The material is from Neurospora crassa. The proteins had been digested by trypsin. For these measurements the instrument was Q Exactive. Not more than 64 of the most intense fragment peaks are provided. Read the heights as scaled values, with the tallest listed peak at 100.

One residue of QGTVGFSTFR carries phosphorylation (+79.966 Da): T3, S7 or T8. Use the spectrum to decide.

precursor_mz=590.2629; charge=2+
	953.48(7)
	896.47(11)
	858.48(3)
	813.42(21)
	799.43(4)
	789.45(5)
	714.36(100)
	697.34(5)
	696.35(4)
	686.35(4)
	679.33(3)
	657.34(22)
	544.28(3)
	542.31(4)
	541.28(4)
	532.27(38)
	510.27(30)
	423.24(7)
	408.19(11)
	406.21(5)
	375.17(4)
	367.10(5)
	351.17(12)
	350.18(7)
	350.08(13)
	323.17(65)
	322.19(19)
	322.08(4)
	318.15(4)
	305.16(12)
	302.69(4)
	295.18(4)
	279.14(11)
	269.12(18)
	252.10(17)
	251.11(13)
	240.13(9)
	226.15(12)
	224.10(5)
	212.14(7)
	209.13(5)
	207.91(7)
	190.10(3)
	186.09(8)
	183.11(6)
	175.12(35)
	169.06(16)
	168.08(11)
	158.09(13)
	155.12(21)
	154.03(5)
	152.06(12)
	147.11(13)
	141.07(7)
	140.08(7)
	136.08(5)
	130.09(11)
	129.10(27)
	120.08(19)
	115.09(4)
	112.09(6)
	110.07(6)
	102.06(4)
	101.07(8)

Evidence: y4 at 510.27, y5 at 657.34 and y6 at 714.36. Fits T3. Does not fit S7. y4 at 510.27, y5 at 657.34 and y6 at 714.36 will fit T3 but will not fit T8. Assigned site T3: QGT[+79.9663]VGFSTFR.

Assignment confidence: 0.99
Explained peaks: 175.12 y1 +R, 322.19 y2 +F, 423.24 y3 +T, 510.27 y4 +S, 657.34 y5 +F, 714.36 y6 +G, 813.42 y7 +V, 186.09 b2 +QG, 367.10 b3 +T[+79.9663], 305.16 y2-NH3, 406.21 y3-NH3, 696.35 y6-H2O, 697.34 y6-NH3, 896.47 y8-H3PO4, 953.48 y9-H3PO4, 168.08 b2-H2O, 169.06 b2-NH3, 269.12 b3-H3PO4, 350.08 b3-NH3, 101.07 a1, 158.09 a2, 541.28 precursor-H3PO4^2, 112.09 R-NH3 immonium, 120.08 F immonium